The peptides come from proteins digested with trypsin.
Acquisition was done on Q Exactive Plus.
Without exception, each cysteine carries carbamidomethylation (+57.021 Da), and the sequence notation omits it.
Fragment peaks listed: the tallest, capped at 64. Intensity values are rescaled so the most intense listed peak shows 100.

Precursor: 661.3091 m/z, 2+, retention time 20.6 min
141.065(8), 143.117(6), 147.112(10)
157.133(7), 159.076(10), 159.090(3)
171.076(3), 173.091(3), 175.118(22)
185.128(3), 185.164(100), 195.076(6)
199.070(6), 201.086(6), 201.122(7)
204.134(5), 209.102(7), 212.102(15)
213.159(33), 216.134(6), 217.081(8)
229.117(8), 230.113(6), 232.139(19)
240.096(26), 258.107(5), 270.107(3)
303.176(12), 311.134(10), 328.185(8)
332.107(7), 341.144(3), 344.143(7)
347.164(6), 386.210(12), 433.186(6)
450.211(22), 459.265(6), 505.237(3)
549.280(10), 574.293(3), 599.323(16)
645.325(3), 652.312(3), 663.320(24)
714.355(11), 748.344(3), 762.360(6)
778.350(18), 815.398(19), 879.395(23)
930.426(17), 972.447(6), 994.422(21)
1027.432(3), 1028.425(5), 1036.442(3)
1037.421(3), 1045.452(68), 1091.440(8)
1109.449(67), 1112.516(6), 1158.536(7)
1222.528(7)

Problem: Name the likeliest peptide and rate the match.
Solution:
  VLDDTDNVM[Oxidation]QR, probability 0.99

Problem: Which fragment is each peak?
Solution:
| m/z | ion |
|---|---|
| 175.118 | y1 |
| 303.176 | y2 |
| 450.211 | y3 |
| 549.280 | y4 |
| 663.320 | y5 |
| 778.350 | y6 |
| 879.395 | y7 |
| 994.422 | y8 |
| 1109.449 | y9 |
| 1222.528 | y10 |
| 213.159 | b2 |
| 328.185 | b3 |
| 386.210 | y3-CH4SO |
| 433.186 | y3-NH3 |
| 599.323 | y5-CH4SO |
| 815.398 | y7-CH4SO |
| 930.426 | y8-CH4SO |
| 1045.452 | y9-CH4SO |
| 1091.440 | y9-H2O |
| 1158.536 | y10-CH4SO |
| 185.164 | a2 |
| 199.070 | internal DT-H2O |
| 201.122 | internal LD-CO |
| 217.081 | internal DT |
| 229.117 | internal LD |
| 332.107 | internal DDT |
| 344.143 | internal LDD |

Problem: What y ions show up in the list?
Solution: y1, y2, y3, y4, y5, y6, y7, y8, y9 and y10.

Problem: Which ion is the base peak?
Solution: Peak at m/z 185.164, assigned a2: the first 2 residues (VL), charge 1+, minus CO.